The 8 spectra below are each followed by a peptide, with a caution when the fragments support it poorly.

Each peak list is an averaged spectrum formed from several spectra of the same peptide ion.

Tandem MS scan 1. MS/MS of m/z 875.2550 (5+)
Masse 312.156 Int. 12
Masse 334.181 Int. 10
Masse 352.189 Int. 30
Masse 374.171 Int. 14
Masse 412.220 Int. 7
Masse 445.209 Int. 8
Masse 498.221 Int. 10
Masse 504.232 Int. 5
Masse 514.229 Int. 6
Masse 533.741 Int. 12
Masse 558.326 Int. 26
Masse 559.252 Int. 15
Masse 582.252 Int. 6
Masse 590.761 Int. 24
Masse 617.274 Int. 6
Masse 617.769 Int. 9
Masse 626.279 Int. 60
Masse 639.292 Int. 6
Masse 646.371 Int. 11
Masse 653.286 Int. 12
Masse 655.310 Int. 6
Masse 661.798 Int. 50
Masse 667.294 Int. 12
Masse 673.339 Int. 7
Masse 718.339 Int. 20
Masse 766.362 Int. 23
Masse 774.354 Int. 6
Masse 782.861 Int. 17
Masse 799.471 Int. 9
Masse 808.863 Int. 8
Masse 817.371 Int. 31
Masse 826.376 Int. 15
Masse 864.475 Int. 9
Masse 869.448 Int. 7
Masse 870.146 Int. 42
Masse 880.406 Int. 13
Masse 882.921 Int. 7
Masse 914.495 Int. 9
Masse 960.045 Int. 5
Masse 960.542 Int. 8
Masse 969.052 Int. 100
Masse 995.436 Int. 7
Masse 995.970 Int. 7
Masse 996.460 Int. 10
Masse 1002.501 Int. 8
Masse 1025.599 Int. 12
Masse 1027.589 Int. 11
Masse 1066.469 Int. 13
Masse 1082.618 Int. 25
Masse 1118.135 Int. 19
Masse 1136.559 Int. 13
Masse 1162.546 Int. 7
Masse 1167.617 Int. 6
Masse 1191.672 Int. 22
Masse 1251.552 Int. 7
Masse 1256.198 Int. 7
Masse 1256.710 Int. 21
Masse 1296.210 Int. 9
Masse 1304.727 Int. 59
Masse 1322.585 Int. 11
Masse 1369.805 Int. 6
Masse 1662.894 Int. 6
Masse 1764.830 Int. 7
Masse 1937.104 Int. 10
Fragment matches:
969.052,y17(2+)
626.279,b11(2+)
1304.727,y23(2+)
661.798,b12(2+)
870.146,y23(3+)
817.371,b15-H2O(2+)
558.326,y5
1082.618,y19(2+)
590.761,b10(2+)
766.362,b6
1191.672,y21(2+)
1256.710,y11
718.339,b13(2+)
1118.135,y20(2+)
782.861,b14(2+)
559.252,int PEFAN
826.376,b15(2+)
374.171,int PEF
880.406,b7
1066.469,b9
667.294,b5
653.286,b12-NH3(2+)
1025.599,y18(2+)
533.741,b9(2+)
646.371,y17(3+)
1322.585,b12
1027.589,y9
996.460,b18(2+) iso1
1937.104,y17
498.221,b8(2+)
914.495,y8
1296.210,y23-NH3(2+)
617.769,b11-NH3(2+)
799.471,y7
960.542,y17-NH3(2+)
445.209,int PEFA
882.921,b16(2+)
995.970,b18(2+)
995.436,b8
1764.830,b16
1256.198,y22(2+)
1251.552,b11
412.220,int PADK
639.292,a5
1369.805,y12
582.252,b10-NH3(2+)
774.354,b14-NH3(2+)
617.274,b11-H2O(2+)
504.232,b4
960.045,y17-H2O(2+)
Sequences that fit:
1. HHQTYVNN[+0.9840]ANAALESLPEFANLPVEELITKLDQLPADKK (prob. 90%)
2. HHQTYVN[+0.9840]NANAALESLPEFANLPVEELITKLDQLPADKK (prob. 10%)
Too few site-determining ions to place the modification firmly.

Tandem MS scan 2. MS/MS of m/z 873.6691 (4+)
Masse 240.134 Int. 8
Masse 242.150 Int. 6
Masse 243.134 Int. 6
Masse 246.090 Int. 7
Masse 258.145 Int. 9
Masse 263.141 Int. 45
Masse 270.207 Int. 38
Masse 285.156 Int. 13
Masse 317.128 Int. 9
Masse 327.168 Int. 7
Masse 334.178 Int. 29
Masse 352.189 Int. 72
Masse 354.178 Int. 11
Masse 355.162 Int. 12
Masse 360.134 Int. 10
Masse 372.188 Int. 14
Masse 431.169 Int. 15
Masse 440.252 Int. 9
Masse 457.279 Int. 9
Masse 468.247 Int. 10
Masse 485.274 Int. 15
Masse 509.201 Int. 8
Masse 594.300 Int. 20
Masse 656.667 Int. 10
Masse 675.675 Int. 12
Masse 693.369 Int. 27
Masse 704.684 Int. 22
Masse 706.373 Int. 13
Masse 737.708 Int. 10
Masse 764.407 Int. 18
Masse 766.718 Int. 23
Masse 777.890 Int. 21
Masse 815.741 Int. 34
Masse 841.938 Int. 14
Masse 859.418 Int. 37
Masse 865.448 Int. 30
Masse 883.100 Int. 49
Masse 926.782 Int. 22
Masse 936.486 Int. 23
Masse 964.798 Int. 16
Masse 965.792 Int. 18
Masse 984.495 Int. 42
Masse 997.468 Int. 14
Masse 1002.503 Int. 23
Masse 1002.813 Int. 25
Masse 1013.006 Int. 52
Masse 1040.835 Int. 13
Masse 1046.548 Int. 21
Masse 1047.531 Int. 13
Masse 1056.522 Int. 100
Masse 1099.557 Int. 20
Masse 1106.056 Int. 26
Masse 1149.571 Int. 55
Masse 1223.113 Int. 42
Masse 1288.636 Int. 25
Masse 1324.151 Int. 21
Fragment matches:
1056.522,y21(2+)
1149.571,y23(2+)
1013.006,y20(2+)
883.100,y26(3+)
984.495,y19(2+)
1223.113,y24(2+)
859.418,y25(3+)
815.741,y24(3+)
334.178,int FSV
1106.056,y22(2+)
1288.636,y25(2+)
766.718,y23(3+)
704.684,y21(3+)
926.782,y27(3+)
1324.151,y26(2+)
777.890,y15(2+)
964.798,y28(3+)
485.274,b5
372.188,b4
841.938,y16(2+)
1040.835,y30(3+)
675.675,y20(3+)
355.162,b4-NH3
354.178,b4-H2O
737.708,y22(3+)
468.247,b5-NH3
656.667,y19(3+)
258.145,b3
457.279,a5
317.128,int NMA
240.134,b3-H2O
246.090,int NM
Sequences that fit:
1. GISNLN[+0.9840]NMAMFSVSGPGMKGMVGMAARVFAAMSR (prob. 45%)
2. GISNLNN[+0.9840]MAMFSVSGPGMKGMVGMAARVFAAMSR (prob. 45%)
Too few site-determining ions to place the modification firmly.

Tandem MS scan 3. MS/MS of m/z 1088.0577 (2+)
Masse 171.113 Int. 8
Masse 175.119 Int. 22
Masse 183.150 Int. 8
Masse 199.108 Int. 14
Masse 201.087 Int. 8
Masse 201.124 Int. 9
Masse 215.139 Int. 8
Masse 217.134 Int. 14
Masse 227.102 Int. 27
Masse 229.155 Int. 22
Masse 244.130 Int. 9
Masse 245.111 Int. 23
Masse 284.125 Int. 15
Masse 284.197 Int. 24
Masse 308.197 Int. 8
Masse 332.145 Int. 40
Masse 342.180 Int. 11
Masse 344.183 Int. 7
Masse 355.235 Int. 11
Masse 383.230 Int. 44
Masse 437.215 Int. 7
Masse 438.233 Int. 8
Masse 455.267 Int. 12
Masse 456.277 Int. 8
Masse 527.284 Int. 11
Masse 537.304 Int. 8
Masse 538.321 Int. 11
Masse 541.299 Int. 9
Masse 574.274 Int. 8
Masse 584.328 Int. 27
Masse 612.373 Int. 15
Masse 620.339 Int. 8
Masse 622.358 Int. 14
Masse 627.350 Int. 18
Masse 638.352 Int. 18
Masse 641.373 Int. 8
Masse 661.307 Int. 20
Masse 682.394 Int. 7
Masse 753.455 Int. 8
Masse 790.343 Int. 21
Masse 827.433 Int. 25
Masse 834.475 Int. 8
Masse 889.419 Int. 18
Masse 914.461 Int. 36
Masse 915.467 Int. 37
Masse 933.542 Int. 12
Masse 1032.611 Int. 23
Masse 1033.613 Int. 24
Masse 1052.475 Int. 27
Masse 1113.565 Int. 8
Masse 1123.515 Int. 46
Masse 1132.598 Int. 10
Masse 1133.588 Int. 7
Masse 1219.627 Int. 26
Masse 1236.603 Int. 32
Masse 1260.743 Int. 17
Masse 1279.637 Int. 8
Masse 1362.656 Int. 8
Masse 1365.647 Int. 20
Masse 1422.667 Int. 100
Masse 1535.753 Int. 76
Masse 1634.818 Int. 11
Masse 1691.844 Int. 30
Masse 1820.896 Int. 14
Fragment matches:
1422.667,y12
1535.753,y13
1123.515,y9
1236.603,y10
1691.844,y15
1052.475,y8
284.197,b3
175.119,y1
790.343,y6
661.307,y5
1365.647,y11
889.419,y7
622.358,b7-H2O
1820.896,y16
355.235,b4
1634.818,y14
541.299,b6
753.455,b8
574.274,y4
171.113,b2
201.087,int AE
437.215,y3
Sequences that fit:
1. GLLAEGVLGEIAYVESHFDR (prob. 99%)

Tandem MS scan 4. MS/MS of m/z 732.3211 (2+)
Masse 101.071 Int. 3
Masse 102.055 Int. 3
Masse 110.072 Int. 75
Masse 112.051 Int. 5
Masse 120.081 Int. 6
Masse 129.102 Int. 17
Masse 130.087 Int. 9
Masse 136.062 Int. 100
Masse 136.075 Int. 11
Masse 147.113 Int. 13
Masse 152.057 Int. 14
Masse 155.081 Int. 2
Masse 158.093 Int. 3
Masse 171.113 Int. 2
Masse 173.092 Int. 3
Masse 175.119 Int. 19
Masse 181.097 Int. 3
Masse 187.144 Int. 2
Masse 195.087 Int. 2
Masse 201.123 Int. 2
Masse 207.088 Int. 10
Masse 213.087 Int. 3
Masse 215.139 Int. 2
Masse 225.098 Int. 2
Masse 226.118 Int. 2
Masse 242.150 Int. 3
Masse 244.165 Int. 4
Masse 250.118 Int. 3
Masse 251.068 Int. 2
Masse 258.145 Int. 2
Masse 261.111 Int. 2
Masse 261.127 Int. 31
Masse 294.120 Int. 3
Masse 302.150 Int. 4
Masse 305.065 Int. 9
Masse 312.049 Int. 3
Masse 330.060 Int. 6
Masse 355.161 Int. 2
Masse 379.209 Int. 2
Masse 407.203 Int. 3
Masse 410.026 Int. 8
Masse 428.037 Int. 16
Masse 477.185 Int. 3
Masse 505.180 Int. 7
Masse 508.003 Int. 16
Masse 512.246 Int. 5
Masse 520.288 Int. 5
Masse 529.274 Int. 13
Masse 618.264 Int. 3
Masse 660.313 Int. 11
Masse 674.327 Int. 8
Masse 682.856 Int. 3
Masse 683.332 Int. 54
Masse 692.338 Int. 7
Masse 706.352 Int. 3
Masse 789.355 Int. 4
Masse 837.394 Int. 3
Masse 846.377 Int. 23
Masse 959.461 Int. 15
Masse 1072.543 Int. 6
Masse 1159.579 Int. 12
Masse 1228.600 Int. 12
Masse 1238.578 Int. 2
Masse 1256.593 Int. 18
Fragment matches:
110.072,immonium H
683.332,parent-H3PO4(2+)
846.377,y7
175.119,y1
959.461,y8
529.274,y4
1159.579,y10
1228.600,y11-H3PO4
660.313,y5
207.088,b2-H3PO4
305.065,b2
505.180,b4
1072.543,y9
512.246,y4-NH3
520.288,b5-H3PO4
789.355,y6
837.394,b8-H3PO4
101.071,immonium Q
294.120,b3-H3PO4
706.352,b7-H3PO4
158.093,y1-NH3
477.185,a4
407.203,b4-H3PO4
618.264,b5
102.055,immonium E
171.113,int LG
226.118,int PQ
201.123,int SL
355.161,int PQE
Sequences that fit:
1. HS[+79.9663]SLLGEMPQER (prob. 98%)

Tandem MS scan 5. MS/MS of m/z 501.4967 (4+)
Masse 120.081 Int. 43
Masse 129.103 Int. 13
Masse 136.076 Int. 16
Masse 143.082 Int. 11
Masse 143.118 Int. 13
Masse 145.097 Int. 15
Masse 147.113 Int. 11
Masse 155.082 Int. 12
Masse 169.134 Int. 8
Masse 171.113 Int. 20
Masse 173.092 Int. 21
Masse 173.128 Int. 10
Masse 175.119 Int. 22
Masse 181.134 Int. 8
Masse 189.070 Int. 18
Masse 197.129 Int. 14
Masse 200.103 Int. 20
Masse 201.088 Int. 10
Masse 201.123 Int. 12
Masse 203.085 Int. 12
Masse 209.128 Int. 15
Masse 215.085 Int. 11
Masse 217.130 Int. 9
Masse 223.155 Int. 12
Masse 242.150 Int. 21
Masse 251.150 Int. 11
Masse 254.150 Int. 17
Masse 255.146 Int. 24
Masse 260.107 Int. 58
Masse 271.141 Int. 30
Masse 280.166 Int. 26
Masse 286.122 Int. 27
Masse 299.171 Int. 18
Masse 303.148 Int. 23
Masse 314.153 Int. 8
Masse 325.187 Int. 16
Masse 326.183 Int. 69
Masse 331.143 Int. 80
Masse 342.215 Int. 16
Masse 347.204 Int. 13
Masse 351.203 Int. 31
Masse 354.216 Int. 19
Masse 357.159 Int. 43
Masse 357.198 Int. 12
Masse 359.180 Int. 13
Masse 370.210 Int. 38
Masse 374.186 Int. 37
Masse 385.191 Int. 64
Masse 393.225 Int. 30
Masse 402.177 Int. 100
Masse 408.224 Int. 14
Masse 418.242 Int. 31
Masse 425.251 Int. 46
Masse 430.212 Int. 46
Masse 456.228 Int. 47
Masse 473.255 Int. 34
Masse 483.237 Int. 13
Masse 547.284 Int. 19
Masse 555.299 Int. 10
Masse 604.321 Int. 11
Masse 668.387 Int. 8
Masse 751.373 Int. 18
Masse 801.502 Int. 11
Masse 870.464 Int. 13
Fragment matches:
120.081,immonium F
418.242,y4
393.225,b4
175.119,y1
547.284,y5
751.373,y7
347.204,y3
223.155,a2
251.150,b2
604.321,b6
Sequences that fit:
1. HIAAPNETVSTMGFEAATR (prob. 90%)

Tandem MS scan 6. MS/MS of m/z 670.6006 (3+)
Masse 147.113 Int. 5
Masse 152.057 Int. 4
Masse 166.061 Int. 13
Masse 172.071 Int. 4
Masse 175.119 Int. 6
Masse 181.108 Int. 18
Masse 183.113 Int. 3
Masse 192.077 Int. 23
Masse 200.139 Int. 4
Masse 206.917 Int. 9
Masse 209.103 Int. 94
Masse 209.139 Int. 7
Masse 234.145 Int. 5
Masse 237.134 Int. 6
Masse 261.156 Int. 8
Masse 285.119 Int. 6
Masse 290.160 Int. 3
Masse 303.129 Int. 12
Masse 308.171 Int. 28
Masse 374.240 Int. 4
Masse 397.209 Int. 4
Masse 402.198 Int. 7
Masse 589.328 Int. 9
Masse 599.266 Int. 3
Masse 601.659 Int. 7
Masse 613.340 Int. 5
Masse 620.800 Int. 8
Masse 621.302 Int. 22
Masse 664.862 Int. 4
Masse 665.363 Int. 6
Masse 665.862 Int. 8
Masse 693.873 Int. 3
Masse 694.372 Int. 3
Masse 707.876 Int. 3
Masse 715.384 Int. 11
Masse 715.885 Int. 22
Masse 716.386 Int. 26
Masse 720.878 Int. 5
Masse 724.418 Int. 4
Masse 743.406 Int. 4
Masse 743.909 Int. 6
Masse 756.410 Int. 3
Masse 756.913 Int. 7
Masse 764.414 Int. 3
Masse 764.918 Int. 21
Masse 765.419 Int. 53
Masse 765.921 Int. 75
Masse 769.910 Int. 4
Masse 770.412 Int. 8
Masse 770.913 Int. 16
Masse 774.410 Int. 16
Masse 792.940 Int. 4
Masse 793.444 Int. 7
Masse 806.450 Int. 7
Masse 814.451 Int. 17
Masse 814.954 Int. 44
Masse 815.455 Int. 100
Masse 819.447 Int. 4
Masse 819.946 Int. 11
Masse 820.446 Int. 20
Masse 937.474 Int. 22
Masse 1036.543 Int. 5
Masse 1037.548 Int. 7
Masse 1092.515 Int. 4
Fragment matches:
234.145,y2
147.113,y1
397.209,y3
172.071,b2
599.266,y5
Sequences that fit:
1. GNTSLY[+79.9663]DHNNNTSDYSK (prob. 25%)
2. GNTSLYDHNNNT[+79.9663]SDYSK (prob. 25%)
3. GNTS[+79.9663]LYDHNNNTSDYSK (prob. 25%)
4. GNT[+79.9663]SLYDHNNNTSDYSK (prob. 10%)
Too few site-determining ions to place the modification firmly.

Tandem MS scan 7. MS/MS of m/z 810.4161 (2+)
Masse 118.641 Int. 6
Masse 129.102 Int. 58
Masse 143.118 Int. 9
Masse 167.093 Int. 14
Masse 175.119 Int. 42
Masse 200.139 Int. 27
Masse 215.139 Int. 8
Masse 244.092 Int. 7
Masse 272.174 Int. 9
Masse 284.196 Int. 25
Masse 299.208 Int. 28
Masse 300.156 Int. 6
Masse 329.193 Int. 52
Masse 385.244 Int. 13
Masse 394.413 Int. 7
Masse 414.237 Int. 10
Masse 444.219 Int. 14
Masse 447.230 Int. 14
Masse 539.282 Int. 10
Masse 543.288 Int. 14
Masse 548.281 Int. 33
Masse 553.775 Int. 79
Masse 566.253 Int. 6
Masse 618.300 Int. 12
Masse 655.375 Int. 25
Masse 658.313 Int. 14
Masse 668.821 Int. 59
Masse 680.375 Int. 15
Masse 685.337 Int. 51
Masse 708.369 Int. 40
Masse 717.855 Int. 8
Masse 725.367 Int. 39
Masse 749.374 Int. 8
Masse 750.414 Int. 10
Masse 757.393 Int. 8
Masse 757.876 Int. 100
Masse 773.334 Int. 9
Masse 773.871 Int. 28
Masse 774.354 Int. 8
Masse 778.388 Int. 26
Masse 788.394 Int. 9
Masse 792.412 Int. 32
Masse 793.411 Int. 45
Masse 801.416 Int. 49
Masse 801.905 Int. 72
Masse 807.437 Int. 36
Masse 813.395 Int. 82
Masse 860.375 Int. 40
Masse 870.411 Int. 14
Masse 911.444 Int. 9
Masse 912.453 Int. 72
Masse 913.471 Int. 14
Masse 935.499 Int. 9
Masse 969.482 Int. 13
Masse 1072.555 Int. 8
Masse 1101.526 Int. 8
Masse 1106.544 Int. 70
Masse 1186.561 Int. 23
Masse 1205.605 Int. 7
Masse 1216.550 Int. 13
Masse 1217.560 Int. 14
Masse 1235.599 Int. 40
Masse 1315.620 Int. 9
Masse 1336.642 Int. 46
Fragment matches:
553.775,y10(2+)
801.905,parent-NH3(2+)
1106.544,y10
668.821,y12(2+)
801.416,parent-H2O(2+)
1336.642,y12
1235.599,y11
725.367,y13(2+)
284.196,b3
870.411,y8
447.230,y4
969.482,y9
385.244,b4
618.300,y11(2+)
750.414,b7
143.118,a2
Sequences that fit:
1. GLITEHVQHTGSQRG (prob. 98%)

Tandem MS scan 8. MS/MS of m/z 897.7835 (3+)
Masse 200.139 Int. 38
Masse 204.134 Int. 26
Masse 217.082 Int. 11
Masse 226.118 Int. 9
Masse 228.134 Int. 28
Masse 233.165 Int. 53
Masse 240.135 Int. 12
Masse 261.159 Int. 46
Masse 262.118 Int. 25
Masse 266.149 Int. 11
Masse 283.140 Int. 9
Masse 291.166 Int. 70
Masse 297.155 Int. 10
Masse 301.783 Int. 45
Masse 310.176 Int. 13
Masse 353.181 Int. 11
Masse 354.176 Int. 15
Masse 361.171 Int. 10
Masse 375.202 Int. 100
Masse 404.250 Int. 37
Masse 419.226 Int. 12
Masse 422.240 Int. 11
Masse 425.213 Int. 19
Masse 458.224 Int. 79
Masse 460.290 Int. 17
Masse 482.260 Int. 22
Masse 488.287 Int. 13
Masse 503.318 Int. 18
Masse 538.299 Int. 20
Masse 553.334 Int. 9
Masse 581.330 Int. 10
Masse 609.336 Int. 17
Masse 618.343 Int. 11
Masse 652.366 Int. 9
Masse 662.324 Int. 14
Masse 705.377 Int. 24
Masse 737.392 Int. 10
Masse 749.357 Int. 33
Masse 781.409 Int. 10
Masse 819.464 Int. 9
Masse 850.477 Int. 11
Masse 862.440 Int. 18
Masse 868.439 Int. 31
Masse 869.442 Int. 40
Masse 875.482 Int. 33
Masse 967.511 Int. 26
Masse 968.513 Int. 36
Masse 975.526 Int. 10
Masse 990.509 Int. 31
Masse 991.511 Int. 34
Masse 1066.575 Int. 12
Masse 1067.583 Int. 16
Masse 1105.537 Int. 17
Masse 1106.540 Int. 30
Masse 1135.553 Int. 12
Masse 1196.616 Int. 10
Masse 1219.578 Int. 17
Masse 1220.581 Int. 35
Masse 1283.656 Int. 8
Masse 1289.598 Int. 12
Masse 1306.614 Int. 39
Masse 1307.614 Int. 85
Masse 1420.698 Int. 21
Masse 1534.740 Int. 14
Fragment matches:
291.166,y5(2+)
868.439,y8
967.511,y9
482.260,y4
538.299,b6
425.213,b5
609.336,b7
354.176,b4
310.176,y2
1066.575,y10
297.155,int PQA
781.409,y7
581.330,y5
652.366,y6
283.140,b3
Sequences that fit:
1. GPQAALAEISGLDAN[+0.9840]SEVVSEAVTAYK (prob. 99%)

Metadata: Species: Escherichia coli. The method of fragmentation was HCD.